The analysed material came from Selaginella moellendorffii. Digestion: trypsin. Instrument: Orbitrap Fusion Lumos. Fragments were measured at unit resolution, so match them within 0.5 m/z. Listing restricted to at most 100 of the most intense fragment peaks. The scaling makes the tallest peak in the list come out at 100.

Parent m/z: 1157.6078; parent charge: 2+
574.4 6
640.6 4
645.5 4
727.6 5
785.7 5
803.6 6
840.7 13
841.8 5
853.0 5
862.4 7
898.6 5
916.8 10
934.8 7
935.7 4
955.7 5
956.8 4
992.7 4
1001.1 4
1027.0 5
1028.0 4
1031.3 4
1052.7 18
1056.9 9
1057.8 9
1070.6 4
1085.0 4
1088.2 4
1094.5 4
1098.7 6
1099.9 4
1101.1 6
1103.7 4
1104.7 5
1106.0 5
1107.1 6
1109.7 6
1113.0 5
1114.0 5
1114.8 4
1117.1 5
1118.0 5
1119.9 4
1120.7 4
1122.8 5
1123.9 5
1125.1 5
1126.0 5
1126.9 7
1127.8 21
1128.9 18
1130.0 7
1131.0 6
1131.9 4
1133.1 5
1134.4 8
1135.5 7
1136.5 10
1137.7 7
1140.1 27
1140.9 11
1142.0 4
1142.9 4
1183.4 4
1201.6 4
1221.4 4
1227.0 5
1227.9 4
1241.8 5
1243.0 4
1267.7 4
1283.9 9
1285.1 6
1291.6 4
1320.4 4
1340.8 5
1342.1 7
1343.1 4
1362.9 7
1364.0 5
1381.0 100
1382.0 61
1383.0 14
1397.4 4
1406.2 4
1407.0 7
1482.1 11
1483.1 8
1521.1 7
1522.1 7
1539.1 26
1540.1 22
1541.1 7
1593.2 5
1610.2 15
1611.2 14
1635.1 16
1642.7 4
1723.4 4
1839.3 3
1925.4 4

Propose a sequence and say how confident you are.
LSLYDIAGTPGVATDLSHINTR (very strong)

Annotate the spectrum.
1381.0: y13, 1382.0: y13+i, 1539.1: y15, 1540.1: y15+i, 1127.8: y10, 1128.9: y10+i, 1610.2: y16, 1611.2: y16+i, 840.7: y7, 1482.1: y14, 916.8: b9-18, 1057.8: y20^2, 1056.9: y9, 1283.9: y12, 1483.1: y14+i, 1521.1: y15-18, 934.8: b9, 1362.9: y13-18, 1285.1: y12+i, 841.8: y7+i, 1227.0: y11, 727.6: y6, 955.7: y8, 640.6: y5, 1925.4: b19, 1227.9: y11+i, 935.7: b9+i

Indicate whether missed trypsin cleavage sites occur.
None.